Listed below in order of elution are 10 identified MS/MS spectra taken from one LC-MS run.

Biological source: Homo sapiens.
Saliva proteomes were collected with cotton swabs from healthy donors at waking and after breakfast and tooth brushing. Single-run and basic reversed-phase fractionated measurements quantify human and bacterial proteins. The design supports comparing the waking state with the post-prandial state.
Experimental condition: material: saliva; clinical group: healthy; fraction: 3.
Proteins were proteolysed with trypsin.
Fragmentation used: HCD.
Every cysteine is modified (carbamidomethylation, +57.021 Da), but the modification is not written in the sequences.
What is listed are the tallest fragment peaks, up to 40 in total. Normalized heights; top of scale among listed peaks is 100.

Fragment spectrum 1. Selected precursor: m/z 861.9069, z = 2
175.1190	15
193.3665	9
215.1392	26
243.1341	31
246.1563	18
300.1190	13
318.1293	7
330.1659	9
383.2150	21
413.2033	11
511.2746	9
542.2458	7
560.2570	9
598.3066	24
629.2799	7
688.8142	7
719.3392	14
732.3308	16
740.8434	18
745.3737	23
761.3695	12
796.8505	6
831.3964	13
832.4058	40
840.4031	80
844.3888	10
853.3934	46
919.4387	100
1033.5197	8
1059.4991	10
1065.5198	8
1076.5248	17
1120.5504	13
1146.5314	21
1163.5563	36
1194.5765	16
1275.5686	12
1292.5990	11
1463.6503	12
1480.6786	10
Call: LESTESR[Deamidated]SSFSQHAR 99%
Monoisotopic mass: 1721.7969 Da; Error: +1.4 ppm; Share of listed intensity explained: 76%
Peak identities: 919.44 [y8] | 853.39 [p-NH3²⁺] | 832.41 [y7] | 1163.56 [y10] | 243.13 [b2] | 215.14 [a2] | 598.31 [y5] | 745.37 [y6] | 383.22 [y3] | 1146.53 [y10-NH3] | 740.84 [y13²⁺] | 246.16 [y2] | 1076.52 [y9] | 732.33 [y13-NH3²⁺] | 175.12 [y1] | 300.12 [int(EST-H2O)] | 1275.57 [y11-NH3] | 1463.65 [y13-NH3] | 413.20 [b4-H2O] | 1292.60 [y11] | 1059.50 [y9-NH3] | 1480.68 [y13] | 511.27 [y4] | 330.17 [b3] | 560.26 [b5] | 318.13 [int(EST)] | 688.81 [y12-NH3²⁺] | 542.25 [b5-H2O] | 629.28 [b6-H2O] | 796.85 [y14-NH3²⁺]

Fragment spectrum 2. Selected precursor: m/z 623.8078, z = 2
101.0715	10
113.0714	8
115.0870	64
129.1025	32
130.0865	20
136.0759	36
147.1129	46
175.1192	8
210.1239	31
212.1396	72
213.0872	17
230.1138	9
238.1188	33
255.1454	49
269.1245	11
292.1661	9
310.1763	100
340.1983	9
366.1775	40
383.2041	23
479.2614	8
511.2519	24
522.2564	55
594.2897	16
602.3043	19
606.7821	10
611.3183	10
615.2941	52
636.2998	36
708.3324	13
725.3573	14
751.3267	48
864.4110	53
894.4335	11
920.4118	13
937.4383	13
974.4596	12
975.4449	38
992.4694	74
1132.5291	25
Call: PR[Deamidated]QIDNPDYK 99%
Monoisotopic mass: 1245.5990 Da; Error: +1.7 ppm; Share of listed intensity explained: 77%
Peak identities: 310.18 [y2] | 992.47 [y8] | 522.26 [y4] | 864.41 [y7] | 615.29 [p-NH3²⁺] | 255.15 [b2] | 751.33 [y6] | 147.11 [y1] | 366.18 [b3-NH3] | 975.44 [y8-NH3] | 636.30 [y5] | 136.08 [immonium Y] | 238.12 [b2-NH3] | 129.10 [y1-H2O] | 1132.53 [y9-NH3] | 383.20 [b3] | 130.09 [y1-NH3] | 213.09 [int(PD)] | 594.29 [b5-NH3] | 725.36 [b6] | 937.44 [b8] | 708.33 [b6-NH3] | 920.41 [b8-NH3] | 974.46 [y8-H2O] | 101.07 [immonium Q] | 611.32 [b5] | 292.17 [y2-H2O] | 479.26 [b4-NH3]

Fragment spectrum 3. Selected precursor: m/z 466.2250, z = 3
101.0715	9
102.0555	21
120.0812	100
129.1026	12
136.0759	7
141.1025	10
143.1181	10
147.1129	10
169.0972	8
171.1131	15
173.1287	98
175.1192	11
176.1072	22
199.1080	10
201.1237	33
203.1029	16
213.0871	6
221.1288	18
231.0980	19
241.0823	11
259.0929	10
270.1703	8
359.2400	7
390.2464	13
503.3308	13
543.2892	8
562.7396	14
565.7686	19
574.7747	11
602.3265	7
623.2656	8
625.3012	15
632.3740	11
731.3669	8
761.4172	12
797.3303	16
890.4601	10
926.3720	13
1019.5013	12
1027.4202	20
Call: FTEEEEQ[Deamidated]LSRK 99%
Monoisotopic mass: 1395.6518 Da; Error: +1.0 ppm; Share of listed intensity explained: 41%
Peak identities: 120.08 [immonium F] | 102.06 [immonium E] | 565.77 [y9-H2O²⁺] | 221.13 [a2] | 625.30 [y10²⁺] | 503.33 [y4] | 390.25 [y3] | 1019.50 [y8] | 129.10 [y1-H2O] | 761.42 [y6] | 632.37 [y5] | 574.77 [y9²⁺] | 147.11 [y1] | 890.46 [y7]

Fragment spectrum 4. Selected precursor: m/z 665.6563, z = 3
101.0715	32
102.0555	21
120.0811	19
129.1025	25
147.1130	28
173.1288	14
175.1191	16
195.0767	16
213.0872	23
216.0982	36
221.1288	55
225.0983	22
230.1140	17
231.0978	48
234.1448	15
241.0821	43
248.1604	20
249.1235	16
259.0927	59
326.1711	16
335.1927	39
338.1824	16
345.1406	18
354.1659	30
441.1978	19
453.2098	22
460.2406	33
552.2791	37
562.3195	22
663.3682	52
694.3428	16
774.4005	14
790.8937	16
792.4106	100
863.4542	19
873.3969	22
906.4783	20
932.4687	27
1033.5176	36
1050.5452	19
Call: EELSQETQTR[Deamidated]ETNLSTK 99%
Monoisotopic mass: 1993.9440 Da; Error: +1.5 ppm; Share of listed intensity explained: 63%
Peak identities: 792.41 [y7] | 259.09 [b2] | 663.37 [y6] | 231.10 [a2] | 241.08 [b2-H2O] | 335.19 [y3] | 216.10 [int(SQ)] | 1033.52 [y9-NH3] | 101.07 [immonium Q] | 354.17 [b3-H2O] | 147.11 [y1] | 932.47 [y8-NH3] | 129.10 [y1-H2O] | 562.32 [y5] | 102.06 [a1] | 248.16 [y2] | 1050.55 [y9] | 441.20 [b4-H2O] | 345.14 [int(SQE)] | 230.11 [int(TQ)] | 774.40 [y7-H2O]

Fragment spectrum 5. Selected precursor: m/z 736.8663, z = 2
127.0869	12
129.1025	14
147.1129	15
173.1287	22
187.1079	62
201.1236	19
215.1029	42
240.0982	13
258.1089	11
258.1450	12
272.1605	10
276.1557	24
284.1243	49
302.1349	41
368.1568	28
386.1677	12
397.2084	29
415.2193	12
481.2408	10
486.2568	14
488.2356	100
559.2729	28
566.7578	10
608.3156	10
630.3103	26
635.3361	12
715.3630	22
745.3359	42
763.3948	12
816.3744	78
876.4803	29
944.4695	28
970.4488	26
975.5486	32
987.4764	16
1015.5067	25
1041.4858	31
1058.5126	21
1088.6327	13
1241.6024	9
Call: DVSLAK[Carbamyl]ADAAPDEK 99%
Monoisotopic mass: 1471.7155 Da; Error: +1.8 ppm; Share of listed intensity explained: 74%
Peak identities: 488.24 [y4] | 816.37 [y8] | 187.11 [a2] | 284.12 [b3-H2O] | 215.10 [b2] | 745.34 [y7] | 302.13 [b3] | 1041.49 [y10-NH3] | 397.21 [b4-H2O] | 559.27 [y5] | 630.31 [y6] | 970.45 [y9-NH3] | 276.16 [y2] | 173.13 [int(SL-CO)] | 1058.51 [y10] | 201.12 [int(SL)] | 987.48 [y9] | 147.11 [y1] | 486.26 [b5] | 129.10 [y1-H2O] | 258.15 [y2-H2O] | 415.22 [b4] | 258.11 [int(ADA)] | 272.16 [int(SLA)] | 1241.60 [y12-NH3]

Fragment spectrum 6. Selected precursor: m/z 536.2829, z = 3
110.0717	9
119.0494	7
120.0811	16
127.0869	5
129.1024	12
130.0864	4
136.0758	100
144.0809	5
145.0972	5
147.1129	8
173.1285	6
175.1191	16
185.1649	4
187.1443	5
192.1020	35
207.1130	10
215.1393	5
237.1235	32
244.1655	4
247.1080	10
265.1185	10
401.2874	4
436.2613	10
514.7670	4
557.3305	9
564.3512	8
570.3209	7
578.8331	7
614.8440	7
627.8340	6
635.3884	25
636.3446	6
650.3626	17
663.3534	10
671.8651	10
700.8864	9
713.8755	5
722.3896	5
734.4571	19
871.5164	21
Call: [Carbamyl]-YTADGGKHVAYIIR 98%
Monoisotopic mass: 1605.8263 Da; Error: +0.3 ppm; Share of listed intensity explained: 51%
Peak identities: 136.08 [immonium Y] | 635.39 [y5] | 871.52 [y7] | 734.46 [y6] | 650.36 [y12²⁺] | 175.12 [y1] | 436.26 [y7²⁺] | 557.33 [y10²⁺] | 700.89 [y13²⁺] | 110.07 [immonium H] | 564.35 [y4] | 614.84 [y11²⁺] | 401.29 [y3]

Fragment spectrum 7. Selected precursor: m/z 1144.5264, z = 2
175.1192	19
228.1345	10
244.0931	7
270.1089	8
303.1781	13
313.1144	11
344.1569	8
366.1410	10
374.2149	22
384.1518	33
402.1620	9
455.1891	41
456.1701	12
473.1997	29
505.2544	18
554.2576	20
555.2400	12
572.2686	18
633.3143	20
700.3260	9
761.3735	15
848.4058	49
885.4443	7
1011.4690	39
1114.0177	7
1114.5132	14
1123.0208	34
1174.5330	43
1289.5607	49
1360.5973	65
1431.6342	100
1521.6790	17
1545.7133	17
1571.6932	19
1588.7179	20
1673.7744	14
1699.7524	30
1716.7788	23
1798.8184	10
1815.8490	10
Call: ENSAAVQR[Deamidated]AADYYSQQMAQR 99%
Monoisotopic mass: 2287.0288 Da; Error: +4.1 ppm; Share of listed intensity explained: 88%
Peak identities: 1431.63 [y12] | 1360.60 [y11] | 848.41 [y7] | 1289.56 [y10] | 1174.53 [y9] | 455.19 [b5-H2O] | 1011.47 [y8] | 384.15 [b4-H2O] | 1699.75 [y14-NH3] | 473.20 [b5] | 1716.78 [y14] | 374.21 [y3] | 1588.72 [y13] | 633.31 [y5] | 554.26 [b6-H2O] | 175.12 [y1] | 1571.69 [y13-NH3] | 505.25 [y4] | 572.27 [b6] | 761.37 [y6] | 1114.51 [b11] | 303.18 [y2] | 555.24 [b6-NH3] | 456.17 [b5-NH3] | 313.11 [b3-H2O] | 228.13 [int(VQ)] | 1798.82 [y15-NH3] | 1815.85 [y15] | 402.16 [b4] | 700.33 [b7] | 344.16 [int(SQQ)] | 244.09 [b2]

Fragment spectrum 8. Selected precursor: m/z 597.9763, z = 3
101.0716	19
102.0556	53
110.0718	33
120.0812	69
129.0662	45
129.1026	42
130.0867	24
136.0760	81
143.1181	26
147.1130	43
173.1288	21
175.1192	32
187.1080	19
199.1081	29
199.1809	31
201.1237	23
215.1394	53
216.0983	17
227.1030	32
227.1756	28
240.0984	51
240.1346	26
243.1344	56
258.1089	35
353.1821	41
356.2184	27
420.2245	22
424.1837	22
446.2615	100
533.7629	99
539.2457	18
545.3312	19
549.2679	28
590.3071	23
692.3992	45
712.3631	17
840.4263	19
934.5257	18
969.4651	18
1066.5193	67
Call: EQLLELPEQQ[Deamidated]EGHLK 95%
Monoisotopic mass: 1790.9050 Da; Error: +1.1 ppm; Share of listed intensity explained: 41%
Peak identities: 533.76 [y9²⁺] | 1066.52 [y9] | 102.06 [a1] | 240.10 [b2-H2O] | 147.11 [y1] | 129.10 [y1-H2O] | 353.18 [b3-H2O] | 258.11 [b2] | 110.07 [immonium H] | 356.22 [int(LLE)] | 130.09 [y1-NH3] | 590.31 [y10²⁺] | 840.43 [y7] | 101.07 [immonium Q] | 969.47 [y8] | 712.36 [y6]

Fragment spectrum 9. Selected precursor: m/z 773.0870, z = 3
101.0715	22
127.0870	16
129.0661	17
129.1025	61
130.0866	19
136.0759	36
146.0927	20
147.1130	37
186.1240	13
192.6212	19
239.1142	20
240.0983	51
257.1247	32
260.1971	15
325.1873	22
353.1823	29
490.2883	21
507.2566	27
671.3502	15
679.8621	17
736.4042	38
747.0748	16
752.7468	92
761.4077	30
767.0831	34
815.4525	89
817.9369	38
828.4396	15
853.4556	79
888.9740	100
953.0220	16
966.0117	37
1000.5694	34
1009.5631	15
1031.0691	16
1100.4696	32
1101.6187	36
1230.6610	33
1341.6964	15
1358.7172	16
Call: QQIK[Carbamyl]AAYLQETGKPLDETLK 99%
Monoisotopic mass: 2316.2325 Da; Error: +2.9 ppm; Share of listed intensity explained: 75%
Peak identities: 888.97 [y16²⁺] | 815.45 [y7] | 853.46 [y15²⁺] | 129.10 [y1-H2O] | 240.10 [b2-NH3] | 736.40 [y13²⁺] | 817.94 [y14²⁺] | 147.11 [y1] | 966.01 [y17-NH3²⁺] | 136.08 [immonium Y] | 1101.62 [y10] | 767.08 [p-H2O³⁺] | 1000.57 [y9] | 1230.66 [y11] | 257.12 [b2] | 353.18 [b3-NH3] | 101.07 [a1] | 490.29 [y4] | 239.11 [b2-H2O] | 130.09 [y1-NH3] | 679.86 [y12²⁺] | 1031.07 [y18²⁺] | 1358.72 [y12] | 1341.70 [y12-NH3] | 671.35 [y12-NH3²⁺] | 260.20 [y2] | 828.44 [b7-H2O] | 186.12 [int(GK)]

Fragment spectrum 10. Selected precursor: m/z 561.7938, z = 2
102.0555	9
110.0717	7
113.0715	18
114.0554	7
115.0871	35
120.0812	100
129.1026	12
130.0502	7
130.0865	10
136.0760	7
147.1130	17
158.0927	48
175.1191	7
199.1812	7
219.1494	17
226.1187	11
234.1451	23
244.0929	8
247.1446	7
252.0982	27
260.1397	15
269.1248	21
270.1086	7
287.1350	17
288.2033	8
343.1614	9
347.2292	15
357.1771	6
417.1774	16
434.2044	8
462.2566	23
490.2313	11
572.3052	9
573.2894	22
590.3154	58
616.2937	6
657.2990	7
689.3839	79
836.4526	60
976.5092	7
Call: [Carbamyl]-SRFVQDLSK 90%
Monoisotopic mass: 1121.5829 Da; Error: -8.8 ppm; Share of listed intensity explained: 62%
Peak identities: 120.08 [immonium F] | 689.38 [y6] | 836.45 [y7] | 590.32 [y5] | 234.15 [y2] | 462.26 [y4] | 573.29 [y5-NH3] | 147.11 [y1] | 219.15 [int(FV-CO)] | 347.23 [y3] | 129.10 [y1-H2O] | 490.23 [int(FVQD)] | 130.09 [y1-NH3] | 343.16 [int(VQD)] | 572.31 [y5-H2O] | 244.09 [int(QD)] | 247.14 [int(FV)] | 357.18 [int(QDL)]